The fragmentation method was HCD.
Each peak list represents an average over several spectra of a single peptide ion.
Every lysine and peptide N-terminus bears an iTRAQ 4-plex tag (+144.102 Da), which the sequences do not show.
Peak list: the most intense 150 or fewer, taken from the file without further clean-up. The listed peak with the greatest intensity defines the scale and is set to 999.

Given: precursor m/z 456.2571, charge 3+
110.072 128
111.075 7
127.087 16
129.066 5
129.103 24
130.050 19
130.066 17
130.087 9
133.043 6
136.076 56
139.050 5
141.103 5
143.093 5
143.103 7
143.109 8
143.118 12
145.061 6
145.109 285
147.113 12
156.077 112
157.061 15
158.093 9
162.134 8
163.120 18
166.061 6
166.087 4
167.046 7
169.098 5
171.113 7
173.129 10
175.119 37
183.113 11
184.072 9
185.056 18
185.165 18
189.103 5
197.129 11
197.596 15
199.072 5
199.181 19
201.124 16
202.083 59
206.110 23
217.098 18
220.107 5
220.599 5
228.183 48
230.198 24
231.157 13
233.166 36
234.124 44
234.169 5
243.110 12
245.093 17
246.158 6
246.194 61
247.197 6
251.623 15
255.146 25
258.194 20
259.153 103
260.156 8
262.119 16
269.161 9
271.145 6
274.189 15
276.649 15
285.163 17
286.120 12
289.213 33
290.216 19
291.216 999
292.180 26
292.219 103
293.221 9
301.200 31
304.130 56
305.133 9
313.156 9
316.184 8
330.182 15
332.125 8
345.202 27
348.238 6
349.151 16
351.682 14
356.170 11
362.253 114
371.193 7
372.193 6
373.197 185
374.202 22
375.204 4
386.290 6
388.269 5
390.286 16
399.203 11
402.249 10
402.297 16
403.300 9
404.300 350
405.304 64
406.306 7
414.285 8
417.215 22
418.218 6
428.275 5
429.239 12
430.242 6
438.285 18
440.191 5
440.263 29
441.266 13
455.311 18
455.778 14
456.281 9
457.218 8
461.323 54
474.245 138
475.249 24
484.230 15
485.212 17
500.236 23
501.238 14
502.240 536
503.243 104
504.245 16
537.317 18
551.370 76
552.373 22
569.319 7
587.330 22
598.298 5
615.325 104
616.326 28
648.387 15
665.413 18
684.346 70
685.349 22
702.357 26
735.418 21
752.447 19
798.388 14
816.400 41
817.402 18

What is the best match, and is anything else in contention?
NNEISNFIK
Reliability: near certain

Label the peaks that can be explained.
291.216 [y1]; 502.240 [b3]; 404.300 [y2]; 145.109 [cleaved tag]; 373.197 [b2]; 474.245 [a3]; 615.325 [b4]; 503.243 [b3+i]; 259.153 [b1]; 292.219 [y1+i]; 551.370 [y3]; 684.346 [b5-18]; 405.304 [y2+i]; 202.083 [internal SN]; 234.124 [internal NF-28]; 816.400 [b6]; 616.326 [b4+i]; 345.202 [a2]; 702.357 [b5]; 475.249 [a3+i]; 685.349 [b5-18+i]; 587.330 [a4]; 374.202 [b2+i]; 552.373 [y3+i]; 735.418 [y5-17]; 752.447 [y5]; 665.413 [y4]; 817.402 [b6+i]; 485.212 [b3-17]; 349.151 [internal SNF]; 262.119 [internal NF]; 504.245 [b3+2i]; 201.124 [internal IS]; 484.230 [b3-18]; 274.189 [y1-17]; 648.387 [y4-17]; 798.388 [b6-18]; 231.157 [a1]; 356.170 [b2-17]; 183.113 [internal IS-18]; 173.129 [internal IS-28]; 293.221 [y1+2i]; 184.072 [internal SN-18]; 260.156 [b1+i]; 406.306 [y2+2i]; 386.290 [y2-18]; 598.298 [b4-17]; 375.204 [internal NFI]

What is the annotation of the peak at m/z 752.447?
The annotation at m/z 752.447 is y5, which stands for the last 5 residues (SNFIK), charge 1+.

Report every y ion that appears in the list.
y1, y2, y3, y4 and y5.

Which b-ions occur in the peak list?
b1, b2, b3, b4, b5 and b6.